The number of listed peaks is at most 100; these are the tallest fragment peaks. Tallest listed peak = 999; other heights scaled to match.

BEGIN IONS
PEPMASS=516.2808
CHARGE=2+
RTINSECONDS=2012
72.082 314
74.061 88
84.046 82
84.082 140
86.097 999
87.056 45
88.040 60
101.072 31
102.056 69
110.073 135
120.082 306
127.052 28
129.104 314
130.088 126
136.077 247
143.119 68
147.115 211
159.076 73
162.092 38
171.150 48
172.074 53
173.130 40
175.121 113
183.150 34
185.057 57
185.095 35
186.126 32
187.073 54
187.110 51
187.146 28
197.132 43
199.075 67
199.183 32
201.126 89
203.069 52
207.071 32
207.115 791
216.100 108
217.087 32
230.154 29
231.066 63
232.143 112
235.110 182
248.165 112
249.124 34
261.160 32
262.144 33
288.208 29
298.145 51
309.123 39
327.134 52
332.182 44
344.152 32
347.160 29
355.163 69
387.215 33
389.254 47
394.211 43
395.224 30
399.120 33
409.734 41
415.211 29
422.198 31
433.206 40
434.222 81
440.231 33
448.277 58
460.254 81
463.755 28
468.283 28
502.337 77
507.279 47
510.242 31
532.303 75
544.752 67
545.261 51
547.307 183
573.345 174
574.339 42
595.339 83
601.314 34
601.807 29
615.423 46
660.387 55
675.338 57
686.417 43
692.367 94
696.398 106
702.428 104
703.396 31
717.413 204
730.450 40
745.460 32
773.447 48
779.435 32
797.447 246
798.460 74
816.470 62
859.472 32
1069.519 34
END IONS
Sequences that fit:
- SFTTFTVTK - 99%
Calculated monoisotopic mass: 1030.5335 Da | Error: +13.1 ppm | Cleavages seen: 6 of 8 | Source protein: Caveolin-1 (CAV1, Q03135) | Position in protein: 88-96 | Species: Homo sapiens | Measured neutral mass: 1030.547 Da
Ions assigned: a(2) at 207.115; imm. V at 72.082; y(1)-18 at 129.104; imm. F at 120.082; y(7) at 797.447; y(1) at 147.115; b(2) at 235.110; imm. K-17 at 84.082; y(1)-17 at 130.088; y(2) at 248.165; y(6) at 696.398; imm. T at 74.061; y(5) at 595.339; y(4) at 448.277; prec-18^2 at 507.279; y(7)-18 at 779.435; y(2)-18 at 230.154; y(8)-18^2 at 463.755

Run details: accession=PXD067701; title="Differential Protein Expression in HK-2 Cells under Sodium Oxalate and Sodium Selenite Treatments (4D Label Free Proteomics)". The biological material was derived from Homo sapiens. Experimental condition: strain: HK-2; material: cells. Protease: trypsin. Fragmentation: HCD; instrument: Q Exactive.